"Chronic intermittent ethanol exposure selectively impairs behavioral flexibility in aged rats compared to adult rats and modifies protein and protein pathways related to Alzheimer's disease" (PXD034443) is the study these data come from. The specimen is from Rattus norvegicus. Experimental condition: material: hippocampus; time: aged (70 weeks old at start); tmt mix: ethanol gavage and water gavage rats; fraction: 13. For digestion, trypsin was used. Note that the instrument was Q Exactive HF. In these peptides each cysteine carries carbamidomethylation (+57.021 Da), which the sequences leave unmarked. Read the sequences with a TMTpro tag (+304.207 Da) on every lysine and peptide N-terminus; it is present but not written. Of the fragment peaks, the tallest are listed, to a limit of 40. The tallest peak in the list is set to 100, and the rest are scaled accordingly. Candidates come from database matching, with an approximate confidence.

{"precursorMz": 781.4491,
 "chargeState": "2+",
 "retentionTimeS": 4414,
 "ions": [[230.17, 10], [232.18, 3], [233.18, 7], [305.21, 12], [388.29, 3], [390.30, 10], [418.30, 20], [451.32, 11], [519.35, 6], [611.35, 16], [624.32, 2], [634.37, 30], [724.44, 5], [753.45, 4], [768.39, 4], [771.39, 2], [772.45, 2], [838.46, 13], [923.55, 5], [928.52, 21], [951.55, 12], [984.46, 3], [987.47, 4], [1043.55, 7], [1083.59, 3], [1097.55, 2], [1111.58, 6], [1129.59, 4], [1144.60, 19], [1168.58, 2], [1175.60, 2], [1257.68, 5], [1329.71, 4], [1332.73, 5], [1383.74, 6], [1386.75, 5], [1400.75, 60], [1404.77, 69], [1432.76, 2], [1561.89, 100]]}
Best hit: ITDFGLCK
Chance of being right: 0.60
Also possible: LTDFGLCK - 0.35
Peaks accounted for (first sequence): y1 451.32, y2 611.35, y3 724.44, y5 928.52, y6 1043.55, y7 1144.60, b1 418.30, b2 519.35, b3 634.37, b5 838.46, b6 951.55, b7 1111.58, a1 390.30, a6 923.55, a7 1083.59, parent-H2O²⁺ 772.45, parent 1561.89, whole tag 305.21